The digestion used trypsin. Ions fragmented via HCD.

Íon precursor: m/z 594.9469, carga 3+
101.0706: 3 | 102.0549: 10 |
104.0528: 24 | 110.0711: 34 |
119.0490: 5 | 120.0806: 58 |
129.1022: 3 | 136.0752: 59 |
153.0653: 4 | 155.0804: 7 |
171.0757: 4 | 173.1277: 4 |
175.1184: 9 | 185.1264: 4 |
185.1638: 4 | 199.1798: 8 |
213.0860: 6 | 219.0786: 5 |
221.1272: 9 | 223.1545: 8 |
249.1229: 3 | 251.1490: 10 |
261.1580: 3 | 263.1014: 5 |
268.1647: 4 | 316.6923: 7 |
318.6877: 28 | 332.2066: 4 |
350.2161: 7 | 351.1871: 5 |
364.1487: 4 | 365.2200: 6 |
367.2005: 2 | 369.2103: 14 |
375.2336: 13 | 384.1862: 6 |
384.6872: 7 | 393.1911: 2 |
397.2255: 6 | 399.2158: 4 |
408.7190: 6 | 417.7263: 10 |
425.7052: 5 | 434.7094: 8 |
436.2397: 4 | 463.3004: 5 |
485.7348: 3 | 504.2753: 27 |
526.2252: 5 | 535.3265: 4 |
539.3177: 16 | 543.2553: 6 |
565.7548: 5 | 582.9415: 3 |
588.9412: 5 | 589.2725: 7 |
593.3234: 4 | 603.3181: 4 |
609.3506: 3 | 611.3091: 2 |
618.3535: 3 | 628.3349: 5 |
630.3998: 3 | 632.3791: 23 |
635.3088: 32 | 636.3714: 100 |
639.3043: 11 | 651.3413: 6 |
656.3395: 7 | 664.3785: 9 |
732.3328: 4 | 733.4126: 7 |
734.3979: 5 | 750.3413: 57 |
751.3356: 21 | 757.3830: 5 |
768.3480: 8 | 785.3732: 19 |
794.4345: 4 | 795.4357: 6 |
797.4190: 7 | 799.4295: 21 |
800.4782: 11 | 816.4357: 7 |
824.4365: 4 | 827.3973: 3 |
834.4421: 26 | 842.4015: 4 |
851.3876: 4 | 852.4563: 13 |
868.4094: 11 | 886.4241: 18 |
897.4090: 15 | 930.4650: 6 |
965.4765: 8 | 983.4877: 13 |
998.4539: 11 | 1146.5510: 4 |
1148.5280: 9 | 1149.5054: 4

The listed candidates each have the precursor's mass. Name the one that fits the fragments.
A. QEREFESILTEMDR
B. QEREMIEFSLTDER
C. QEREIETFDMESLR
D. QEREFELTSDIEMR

The peptide is QEREIETFDMESLR (C).

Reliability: 99%
Fragment matches:
* 101.07 = a1
* 102.05 = imm E
* 104.05 = imm M
* 120.08 = imm F
* 175.12 = y1
* 364.15 = int TFD
* 375.23 = y3
* 384.19 = b6-H2O++
* 393.19 = b6++
* 434.71 = b7-H2O++
* 504.28 = y4
* 526.23 = b4-NH3
* 543.26 = b4
* 565.75 = b9-H2O++
* 588.94 = parent-H2O+++
* 589.27 = parent-NH3+++
* 628.33 = a5
* 635.31 = y5
* 639.30 = b5-NH3
* 656.34 = b5
* 732.33 = y6-H2O
* 750.34 = y6
* 757.38 = a6
* 768.35 = b6-NH3
* 785.37 = b6
* 868.41 = b7-H2O
* 886.42 = b7
* 897.41 = y7
* 998.45 = y8
* 1148.53 = b9